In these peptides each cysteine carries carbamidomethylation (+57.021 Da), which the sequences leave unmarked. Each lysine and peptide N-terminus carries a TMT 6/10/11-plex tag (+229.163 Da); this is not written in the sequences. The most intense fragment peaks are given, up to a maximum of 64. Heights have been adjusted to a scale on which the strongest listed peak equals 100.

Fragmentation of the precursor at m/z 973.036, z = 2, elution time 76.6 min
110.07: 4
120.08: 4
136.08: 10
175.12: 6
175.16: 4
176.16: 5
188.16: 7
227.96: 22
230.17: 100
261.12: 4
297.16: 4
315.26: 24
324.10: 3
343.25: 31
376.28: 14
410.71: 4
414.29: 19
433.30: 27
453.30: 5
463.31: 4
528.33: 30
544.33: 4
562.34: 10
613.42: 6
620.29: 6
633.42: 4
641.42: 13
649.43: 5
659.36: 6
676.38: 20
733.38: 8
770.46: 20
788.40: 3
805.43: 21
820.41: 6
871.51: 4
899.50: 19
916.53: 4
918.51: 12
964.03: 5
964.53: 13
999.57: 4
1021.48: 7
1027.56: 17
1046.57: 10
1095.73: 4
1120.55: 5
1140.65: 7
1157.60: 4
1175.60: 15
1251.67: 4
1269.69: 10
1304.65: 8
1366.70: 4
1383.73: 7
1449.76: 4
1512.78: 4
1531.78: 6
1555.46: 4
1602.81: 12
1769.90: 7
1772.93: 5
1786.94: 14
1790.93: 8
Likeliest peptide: IANLEEQLENEGK (confidence 99%)
PTMs: only the fixed ones | Formula: C78[13C]8H143N19[15N]2O29 | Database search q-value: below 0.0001 | Protein's organism: Drosophila melanogaster | Observed mass: 1944.057 Da | Residues whose order the peaks leave open: none
Explained peaks: 230.17 is intact tag, 315.26 is a1, 343.25 is b1, 376.28 is y1, 414.29 is b2, 433.30 is y2, 528.33 is b3, 544.33 is y3-H2O, 562.34 is y3, 613.42 is a4, 641.42 is b4, 659.36 is y4-NH3, 676.38 is y4, 770.46 is b5, 788.40 is y5-NH3, 805.43 is y5, 871.51 is a6, 899.50 is b6, 918.51 is y6, 964.03 is parent-H2O++, 964.53 is parent-NH3++, 999.57 is a7, 1027.56 is b7, 1046.57 is y7, 1140.65 is b8, 1157.60 is y8-H2O, 1175.60 is y8, 1251.67 is b9-H2O, 1269.69 is b9, 1304.65 is y9, 1366.70 is b10-NH3, 1383.73 is b10, 1512.78 is b11, 1531.78 is y11, 1602.81 is y12

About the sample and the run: The sample was sourced from Drosophila melanogaster. Sample conditions: material: embryos; time: 18-24 h after egg laying; extract: anti-HA immunoprecipitation; mixed conditions: BRWD3-HA IP and Oregon-R control IP, 3 replicates each. The proteins underwent trypsin digestion. The measurements used Orbitrap Fusion as the mass spectrometer and HCD for fragmentation.